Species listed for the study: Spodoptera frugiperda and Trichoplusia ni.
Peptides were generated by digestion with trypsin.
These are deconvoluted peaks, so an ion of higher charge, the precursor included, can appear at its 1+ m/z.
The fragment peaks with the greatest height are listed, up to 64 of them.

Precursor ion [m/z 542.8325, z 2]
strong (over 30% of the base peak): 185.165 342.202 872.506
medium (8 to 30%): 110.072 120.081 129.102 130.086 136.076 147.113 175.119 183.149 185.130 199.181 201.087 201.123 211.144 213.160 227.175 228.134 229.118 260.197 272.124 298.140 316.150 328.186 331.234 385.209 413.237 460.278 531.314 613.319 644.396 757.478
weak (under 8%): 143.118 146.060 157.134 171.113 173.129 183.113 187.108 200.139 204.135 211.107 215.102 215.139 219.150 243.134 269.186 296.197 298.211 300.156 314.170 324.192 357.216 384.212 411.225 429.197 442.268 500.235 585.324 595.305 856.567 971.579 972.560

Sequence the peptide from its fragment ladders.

Precursor m/z 542.8325, charge 2+, neutral mass 1083.650 Da.

With water plus a proton (19.018) as the starting point, the y ladder from the C-terminus reads:
y1 147.113: +128.095 = K
y2 260.197: +113.084 = L/I
y3 331.234: +71.037 = A
y4 460.278: +129.044 = E
y5 531.314: +71.036 = A
y6 644.396: +113.082 = L/I
y7 757.478: +113.082 = L/I
y8 872.506: +115.028 = D
y9 971.579: +99.073 = V
Subtracting the last y ion from MH+: 113.08 = L/I

b ladder, starting at 1.007 for a proton, read from the N-terminus:
b2 213.160: +212.153 = a gap consistent with L/I + V
b3 328.186: +115.026 = D

Answer: the peptide is IVDLLAEALK, with calculated mass 1083.654 Da. The steps do not tell L from I, so the letters chosen there are not shown by the ladders.

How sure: 99%
Ion assignments:
mz,ion
185.17,a2
872.51,y8
342.20,int DLL
201.12,int DL-CO
328.19,b3
229.12,int DL
213.16,b2
199.18,int LL-CO
147.11,y1
531.31,y5
331.23,y3
129.10,y1-H2O
272.12,int AEA
644.40,y6
460.28,y4
130.09,y1-NH3
413.24,int DLLA
227.18,int LL
185.13,int LA
201.09,int AE
260.20,y2
385.21,int LAEA
757.48,y7
314.17,int LAE
971.58,y9
157.13,int LA-CO
442.27,y4-H2O
187.11,int VD-CO
298.21,int LLA
215.10,int VD